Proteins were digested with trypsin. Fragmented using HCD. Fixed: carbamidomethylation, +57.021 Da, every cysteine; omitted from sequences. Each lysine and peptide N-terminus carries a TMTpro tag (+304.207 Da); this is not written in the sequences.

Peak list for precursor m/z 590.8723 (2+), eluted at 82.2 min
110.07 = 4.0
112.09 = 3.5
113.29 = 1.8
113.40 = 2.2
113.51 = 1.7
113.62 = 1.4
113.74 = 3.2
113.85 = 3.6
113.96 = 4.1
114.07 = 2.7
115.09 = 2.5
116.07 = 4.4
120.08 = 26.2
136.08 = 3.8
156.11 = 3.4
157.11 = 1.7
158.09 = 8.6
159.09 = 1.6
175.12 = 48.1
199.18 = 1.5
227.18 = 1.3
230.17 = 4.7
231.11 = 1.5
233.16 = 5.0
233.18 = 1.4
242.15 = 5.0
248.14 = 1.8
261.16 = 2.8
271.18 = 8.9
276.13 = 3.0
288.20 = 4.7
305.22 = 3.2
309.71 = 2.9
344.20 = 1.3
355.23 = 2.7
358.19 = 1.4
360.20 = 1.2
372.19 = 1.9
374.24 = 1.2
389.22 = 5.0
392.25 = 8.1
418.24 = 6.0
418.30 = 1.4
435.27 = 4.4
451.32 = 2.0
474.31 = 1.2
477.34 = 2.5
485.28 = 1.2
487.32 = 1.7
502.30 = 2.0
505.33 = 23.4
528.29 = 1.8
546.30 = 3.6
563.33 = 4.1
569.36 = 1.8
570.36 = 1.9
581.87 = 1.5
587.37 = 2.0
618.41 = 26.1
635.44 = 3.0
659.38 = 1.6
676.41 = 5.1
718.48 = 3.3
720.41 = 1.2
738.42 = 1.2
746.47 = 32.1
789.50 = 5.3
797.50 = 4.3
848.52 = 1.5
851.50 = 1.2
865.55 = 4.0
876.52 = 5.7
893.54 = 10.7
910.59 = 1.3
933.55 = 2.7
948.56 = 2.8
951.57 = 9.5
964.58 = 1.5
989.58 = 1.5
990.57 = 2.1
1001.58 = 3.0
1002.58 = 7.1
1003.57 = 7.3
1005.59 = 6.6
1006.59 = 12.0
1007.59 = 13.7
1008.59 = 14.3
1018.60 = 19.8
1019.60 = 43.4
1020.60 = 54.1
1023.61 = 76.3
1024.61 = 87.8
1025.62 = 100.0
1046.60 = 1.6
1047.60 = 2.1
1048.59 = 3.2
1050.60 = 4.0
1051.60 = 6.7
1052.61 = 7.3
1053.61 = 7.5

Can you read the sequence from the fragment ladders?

Precursor neutral mass is 1179.730 Da (m/z 590.8723, charge state 2+).

For the y series, read from the C-terminus and start from water plus a proton (19.018):
y1 175.12: +156.10 = R
y2 288.20: +113.08 = L/I
y3 435.27: +147.07 = F
y4 563.33: +128.06 = Q
y5 676.41: +113.08 = L/I
y6 789.50: +113.09 = L/I
Remaining mass between the last y ion and MH+: 391.24 = S with the terminal +304.21

b series (read from the N-terminus; start 1.007, a proton):
b1 392.25: +391.24 = S with the terminal +304.21
b2 505.33: +113.08 = L/I
b3 618.41: +113.08 = L/I
b4 746.47: +128.06 = Q
b5 893.54: +147.07 = F
End of the b ladder to MH+ - H2O: 269.19 = a gap (could be L/I + R, in either order)

The assignment is SLLQFLR, and calculation gives its mass as 1179.730 Da. Caveat: nothing in these steps tells L from I.

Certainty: secure, 99%
Ions assigned:
175.12,y1
746.47,b4
120.08,immonium F
618.41,b3
505.33,b2
893.54,b5
271.18,y2-NH3
158.09,y1-NH3
392.25,b1
418.24,y3-NH3
789.50,y6
676.41,y5
389.22,LQF internal
288.20,y2
435.27,y3
563.33,y4
865.55,a5
546.30,y4-NH3
112.09,immonium R-NH3
718.48,a4
305.22,whole tag
355.23,LLQ internal
477.34,a2
502.30,LLQF internal
157.11,y1-H2O
487.32,b2-H2O
659.38,y5-NH3
581.87,p-H2O 2+